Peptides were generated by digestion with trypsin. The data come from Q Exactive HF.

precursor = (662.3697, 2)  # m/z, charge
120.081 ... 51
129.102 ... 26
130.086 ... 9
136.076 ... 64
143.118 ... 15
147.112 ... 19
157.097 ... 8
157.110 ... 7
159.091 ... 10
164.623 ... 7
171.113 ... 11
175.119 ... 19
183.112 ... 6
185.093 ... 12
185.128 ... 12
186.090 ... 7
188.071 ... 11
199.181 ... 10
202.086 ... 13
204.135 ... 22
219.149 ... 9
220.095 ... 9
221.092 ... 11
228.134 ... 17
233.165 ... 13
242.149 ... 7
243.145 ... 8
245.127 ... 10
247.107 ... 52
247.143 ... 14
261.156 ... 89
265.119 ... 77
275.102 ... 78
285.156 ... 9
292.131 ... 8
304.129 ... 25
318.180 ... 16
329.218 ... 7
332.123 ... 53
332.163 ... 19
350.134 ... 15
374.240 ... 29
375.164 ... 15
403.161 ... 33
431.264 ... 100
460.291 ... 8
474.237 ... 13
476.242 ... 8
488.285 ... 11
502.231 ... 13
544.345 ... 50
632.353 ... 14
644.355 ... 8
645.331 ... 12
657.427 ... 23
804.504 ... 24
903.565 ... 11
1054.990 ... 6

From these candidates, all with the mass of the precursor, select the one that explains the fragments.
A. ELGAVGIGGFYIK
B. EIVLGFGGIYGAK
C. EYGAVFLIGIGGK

C = EYGAVFLIGIGGK.

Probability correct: 0.99
Assigned peaks: imm F = 120.081, y1-H2O = 129.102, y1-NH3 = 130.086, imm Y = 136.076, int. AV-CO = 143.118, y1 = 147.112, int. AV = 171.113, y2 = 204.135, int. VF-CO = 219.149, int. YG = 221.092, int. GAV = 228.134, y3-H2O = 243.145, int. VF = 247.143, y3 = 261.156, a2 = 265.119, b2-H2O = 275.102, int. GIGG = 285.156, int. YGA = 292.131, int. AVF = 318.180, y7++ = 329.218, b3-H2O = 332.123, b3 = 350.134, y4 = 374.240, b4-H2O = 403.161, y5 = 431.264, b5-H2O = 502.231, y6 = 544.345, y7 = 657.427, y8 = 804.504, y9 = 903.565